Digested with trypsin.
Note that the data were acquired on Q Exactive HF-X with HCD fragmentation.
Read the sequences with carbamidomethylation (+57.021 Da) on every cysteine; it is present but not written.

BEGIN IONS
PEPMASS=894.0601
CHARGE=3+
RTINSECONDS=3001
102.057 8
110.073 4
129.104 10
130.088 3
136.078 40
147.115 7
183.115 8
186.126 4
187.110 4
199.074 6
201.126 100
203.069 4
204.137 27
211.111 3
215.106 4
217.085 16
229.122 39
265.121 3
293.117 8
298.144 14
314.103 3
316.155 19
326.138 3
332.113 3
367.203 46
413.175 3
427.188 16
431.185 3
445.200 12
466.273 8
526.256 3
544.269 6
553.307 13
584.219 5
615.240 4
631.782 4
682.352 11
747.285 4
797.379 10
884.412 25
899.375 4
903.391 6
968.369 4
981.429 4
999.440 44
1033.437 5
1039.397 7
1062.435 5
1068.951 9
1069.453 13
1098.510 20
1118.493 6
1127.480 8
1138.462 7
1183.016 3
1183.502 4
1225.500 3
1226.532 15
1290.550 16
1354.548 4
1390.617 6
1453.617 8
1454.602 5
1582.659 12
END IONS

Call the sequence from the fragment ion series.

A neutral mass of 2679.158 Da follows from the precursor at m/z 894.0601 with charge 3+.

The y ladder begins at 19.018 (water plus a proton) and is read from the C-terminus:
y1 147.115: +128.097 = K
y2 204.137: +57.022 = G
y3 367.203: +163.066 = Y
y4 466.273: +99.070 = V
y5 553.307: +87.034 = S
y6 682.352: +129.045 = E
y7 797.379: +115.027 = D
y8 884.412: +87.033 = S
y9 999.440: +115.028 = D
y10 1098.510: +99.070 = V
y12 1390.617: +292.107 = maybe E + Y; order not shown
How far from the last y ion to MH+? 1289.55 = a gap of unknown composition

Starting from a proton (1.007), the b series reads from the N-terminus:
b2 229.122: +228.115 = maybe D + L/I, or E + V; order not shown
b3 316.155: +87.033 = S
b4 445.200: +129.045 = E
b5 544.269: +99.069 = V
b 1127.480: +583.211 = a gap of unknown composition
b 1290.550: +163.070 = Y
b 1453.617: +163.067 = Y
b 1582.659: +129.042 = E

These singly charged ions give only part of the sequence: [228.115]SEV[583.211]YYEVDSDESVYGK.

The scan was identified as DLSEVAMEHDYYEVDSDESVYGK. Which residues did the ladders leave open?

The gap of 228.115 is DL, calculated 228.111.
The gap of 583.211 is AMEHD, calculated 583.206.
Calculated mass 2679.117 Da; observed 2679.158 Da.

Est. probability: 99%
Assigned peaks: 147.115 = y(1)+, 204.137 = y(2)+, 367.203 = y(3)+, 466.273 = y(4)+, 553.307 = y(5)+, 682.352 = y(6)+, 797.379 = y(7)+, 884.412 = y(8)+, 999.440 = y(9)+, 1098.510 = y(10)+, 1390.617 = y(12)+, 903.391 = y(15)++, 1033.437 = y(17)++, 1068.951 = y(18)++, 1118.493 = y(19)++, 1183.016 = y(20)++, 1226.532 = y(21)++, 229.122 = b(2)+, 316.155 = b(3)+, 445.200 = b(4)+, 544.269 = b(5)+, 1127.480 = b(10)+, 1290.550 = b(11)+, 1453.617 = b(12)+, 1582.659 = b(13)+, 129.104 = y(1)-H2O+, 130.088 = y(1)-NH3+, 186.126 = y(2)-H2O+, 187.110 = y(2)-NH3+, 981.429 = y(9)-H2O+, 211.111 = b(2)-H2O+, 298.144 = b(3)-H2O+, 427.188 = b(4)-H2O+, 526.256 = b(5)-H2O+, 201.126 = a(2)+, 199.074 = int(SE-H2O), 203.069 = int(DS), 215.106 = int(VD), 217.085 = int(SE), 265.121 = int(YE-CO), 293.117 = int(YE), 314.103 = int(SDE-H2O), 332.113 = int(SDE), 431.185 = int(EVDS), 102.057 = imm E, 110.073 = imm H, 136.078 = imm Y, 1069.453 = y(18)++ isotope